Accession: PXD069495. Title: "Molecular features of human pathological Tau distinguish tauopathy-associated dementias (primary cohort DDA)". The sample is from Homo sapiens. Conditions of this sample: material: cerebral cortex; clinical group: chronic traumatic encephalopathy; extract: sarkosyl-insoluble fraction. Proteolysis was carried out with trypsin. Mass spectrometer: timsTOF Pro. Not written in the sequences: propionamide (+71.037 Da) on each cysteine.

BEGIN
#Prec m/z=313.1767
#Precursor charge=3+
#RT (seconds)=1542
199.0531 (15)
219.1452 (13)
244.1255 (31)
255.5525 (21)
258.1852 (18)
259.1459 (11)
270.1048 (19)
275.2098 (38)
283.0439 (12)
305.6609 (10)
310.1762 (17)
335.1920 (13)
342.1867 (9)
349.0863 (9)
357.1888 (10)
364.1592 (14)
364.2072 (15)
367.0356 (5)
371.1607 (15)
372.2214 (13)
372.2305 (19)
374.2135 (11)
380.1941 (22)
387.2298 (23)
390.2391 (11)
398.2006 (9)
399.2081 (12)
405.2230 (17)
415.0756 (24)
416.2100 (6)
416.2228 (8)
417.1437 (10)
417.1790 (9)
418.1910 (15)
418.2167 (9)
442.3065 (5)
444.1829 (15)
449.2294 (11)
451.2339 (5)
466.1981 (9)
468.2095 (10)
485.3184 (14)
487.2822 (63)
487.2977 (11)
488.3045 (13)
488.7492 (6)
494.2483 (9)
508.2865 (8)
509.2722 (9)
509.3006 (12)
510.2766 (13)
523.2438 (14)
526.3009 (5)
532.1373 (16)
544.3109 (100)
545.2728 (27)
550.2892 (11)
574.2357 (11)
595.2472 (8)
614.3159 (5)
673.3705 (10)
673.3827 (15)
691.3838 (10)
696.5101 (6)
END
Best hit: FVFGPDKK
P(correct): 75%
Alternatives: FVGFPDKK [20%]
Fragment assignments, assuming the first:
219.1452 → a_2
258.1852 → y_2-NH3
275.2098 → y_2
372.2214 → y_3-H2O
390.2391 → y_3
417.1790 → internal FGPD
451.2339 → b_4
487.2822 → y_4
526.3009 → y_5-H2O
544.3109 → y_5
673.3705 → y_6-H2O
691.3838 → y_6